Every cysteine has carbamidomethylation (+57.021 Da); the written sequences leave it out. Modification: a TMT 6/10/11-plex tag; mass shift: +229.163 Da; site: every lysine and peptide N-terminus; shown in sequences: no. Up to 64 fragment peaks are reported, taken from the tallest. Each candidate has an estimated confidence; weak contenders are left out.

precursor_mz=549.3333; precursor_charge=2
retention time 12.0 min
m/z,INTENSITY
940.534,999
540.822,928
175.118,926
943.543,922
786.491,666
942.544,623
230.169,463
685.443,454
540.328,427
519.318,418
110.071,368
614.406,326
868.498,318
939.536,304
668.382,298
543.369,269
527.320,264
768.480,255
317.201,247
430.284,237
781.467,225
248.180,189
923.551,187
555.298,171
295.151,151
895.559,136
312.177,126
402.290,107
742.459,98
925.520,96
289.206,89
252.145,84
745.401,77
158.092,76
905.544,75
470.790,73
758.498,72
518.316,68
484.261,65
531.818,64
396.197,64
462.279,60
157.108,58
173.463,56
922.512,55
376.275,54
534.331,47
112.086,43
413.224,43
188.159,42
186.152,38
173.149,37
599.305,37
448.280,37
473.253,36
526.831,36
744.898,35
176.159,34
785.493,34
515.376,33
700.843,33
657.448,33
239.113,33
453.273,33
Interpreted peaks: 540.822 is prec-NH3(2+) | 175.118 is y(1) | 786.491 is b(6) | 230.169 is cleaved tag | 685.443 is b(5) | 540.328 is prec-H2O(2+) | 110.071 is immonium H | 614.406 is b(4) | 668.382 is y(6) | 543.369 is b(3) | 768.480 is b(6)-H2O | 317.201 is b(1) | 430.284 is b(2) | 781.467 is y(7) | 923.551 is b(7) | 555.298 is y(5) | 295.151 is y(2)-NH3 | 895.559 is a(7) | 312.177 is y(2) | 402.290 is a(2) | 289.206 is a(1) | 158.092 is y(1)-NH3 | 905.544 is b(7)-H2O | 758.498 is a(6) | 484.261 is y(4) | 396.197 is y(3)-NH3 | 462.279 is b(7)(2+) | 157.108 is y(1)-H2O | 112.086 is immonium R-NH3 | 413.224 is y(3) | 515.376 is a(3) | 657.448 is a(5) | 239.113 is internal TH | 453.273 is b(7)-H2O(2+)
Possible identities:
* SILAATHR (high)
Calculated monoisotopic mass: 1096.6556 Da
Precursor error: -3.2 ppm
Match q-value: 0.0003
Source protein: Proteasome subunit beta (CTHT_0059780, G0SEU9)
Protein positions: 229-236
Organism: Chaetomium thermophilum
Precursor neutral mass: 1096.652 Da

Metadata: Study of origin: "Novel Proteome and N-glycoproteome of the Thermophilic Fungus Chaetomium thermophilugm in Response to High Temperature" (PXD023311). Sampled organism(s): Thermochaetoides thermophila. Recorded for this sample: strain: CGMCC 3.17990; material: mycelium; medium: CCM medium; time: 3 days growth; temperature: 30, 50 and 55 °C mixed in one TMT set; fraction: 12. The proteins underwent trypsin digestion. Data were collected with HCD fragmentation on Q Exactive Plus.